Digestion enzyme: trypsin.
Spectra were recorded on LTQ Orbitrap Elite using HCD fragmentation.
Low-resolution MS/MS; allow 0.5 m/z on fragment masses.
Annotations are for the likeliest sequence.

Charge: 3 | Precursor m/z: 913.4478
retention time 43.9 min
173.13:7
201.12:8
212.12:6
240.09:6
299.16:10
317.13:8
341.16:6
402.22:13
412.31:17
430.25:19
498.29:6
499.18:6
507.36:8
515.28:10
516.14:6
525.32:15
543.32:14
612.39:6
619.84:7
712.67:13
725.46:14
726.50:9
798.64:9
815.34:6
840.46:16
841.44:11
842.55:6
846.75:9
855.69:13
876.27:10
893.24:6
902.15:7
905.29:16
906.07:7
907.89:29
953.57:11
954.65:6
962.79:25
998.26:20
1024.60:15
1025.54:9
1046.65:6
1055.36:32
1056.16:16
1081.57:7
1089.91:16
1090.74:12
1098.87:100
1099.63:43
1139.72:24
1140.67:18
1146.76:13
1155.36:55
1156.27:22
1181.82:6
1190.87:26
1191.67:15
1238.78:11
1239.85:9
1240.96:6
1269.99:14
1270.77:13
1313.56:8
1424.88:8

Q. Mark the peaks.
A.
mz,ion
507.36,y4+
725.46,y6+
840.46,y7+
953.57,y8+
1024.60,y9+
1139.72,y10+
1238.78,y11+
619.84,y11++
712.67,y13++
798.64,y15++
855.69,y16++
905.29,y17++
962.79,y18++
998.26,y19++
1055.36,y20++
1098.87,y21++
1155.36,y22++
1190.87,y23++
1269.99,y25++
201.12,b2+
430.25,b5+
543.32,b6+
815.34,b9+
1181.82,y23-H2O++
240.09,b3-H2O+
341.16,b4-H2O+
412.31,b5-H2O+
525.32,b6-H2O+
612.39,b7-H2O+
173.13,a2+
402.22,a5+
515.28,b11++ or a6+
841.44,y7+ M+1
954.65,y8+ M+1
1025.54,y9+ M+1
1140.67,y10+ M+1
1239.85,y11+ M+1

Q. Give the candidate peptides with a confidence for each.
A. LSGTALSNADVNGDGQVDALDFATMKK [confident]

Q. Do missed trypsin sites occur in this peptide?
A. Cleavage was missed after K26, for a total of 1.

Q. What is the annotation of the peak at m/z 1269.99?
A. It is y25++ at m/z 1269.99: the last 25 residues (GTALSNADVNGDGQVDALDFATMKK), charge 2+.